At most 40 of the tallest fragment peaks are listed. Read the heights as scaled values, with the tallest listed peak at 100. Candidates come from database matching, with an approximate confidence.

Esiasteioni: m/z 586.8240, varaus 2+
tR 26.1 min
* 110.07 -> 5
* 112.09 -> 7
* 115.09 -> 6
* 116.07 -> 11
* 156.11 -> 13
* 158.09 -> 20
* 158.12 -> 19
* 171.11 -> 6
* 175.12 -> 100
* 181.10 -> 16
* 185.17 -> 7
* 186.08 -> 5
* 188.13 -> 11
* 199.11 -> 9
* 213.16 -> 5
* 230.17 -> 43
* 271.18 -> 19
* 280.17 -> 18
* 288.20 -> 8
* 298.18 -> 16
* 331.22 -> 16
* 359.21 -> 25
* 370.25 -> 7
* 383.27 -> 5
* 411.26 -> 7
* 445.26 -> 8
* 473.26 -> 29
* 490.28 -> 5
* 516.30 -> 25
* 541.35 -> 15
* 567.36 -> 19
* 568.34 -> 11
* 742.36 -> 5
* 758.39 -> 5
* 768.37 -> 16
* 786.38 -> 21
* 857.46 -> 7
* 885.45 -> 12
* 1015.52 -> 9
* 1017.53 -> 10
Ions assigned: 112.09 [Imm-R-NH3], 158.09 [y1-NH3], 171.11 [internal PT-CO], 175.12 [y1], 181.10 [internal PT-H2O], 185.17 [internal VL-CO], 199.11 [internal PT], 213.16 [internal VL], 230.17 [intact tag], 271.18 [y2-NH3], 280.17 [internal PTV-H2O], 288.20 [y2], 298.18 [internal PTV], 331.22 [a1], 359.21 [b1], 370.25 [y3-NH3], 411.26 [internal PTVL], 445.26 [a2], 473.26 [b2], 567.36 [y5-H2O], 568.34 [y5-NH3], 758.39 [a5], 768.37 [b5-H2O], 786.38 [b5], 857.46 [a6], 885.45 [b6]
Best candidate: [TMT6plex]-ENDPTVLR
Match probability: 90%
Modified residues: a TMT 6/10/11-plex tag on the N-terminus | Error: -5.6 ppm | Share of listed intensity explained: 76% | Bonds covered: 5 of 7 | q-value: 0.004 | From protein: Acetyl-CoA carboxylase 2 (Acacb, E9Q4Z2) | Taxon: Mus musculus | Stretches of unproven order: D3-T5

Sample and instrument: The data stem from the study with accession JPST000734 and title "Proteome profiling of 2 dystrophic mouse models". The sample is from Mus musculus. Sample conditions: strain: C57BL/6 background; material: tibialis anterior muscle; health: mixed: healthy and Duchenne muscular dystrophy models; multiplexed genotypes: wild type, mdx, mdx52 (3 mice each); fraction: IEF fraction 27. Protein cleavage by trypsin. MS instrument: Q Exactive | fragmentation: HCD.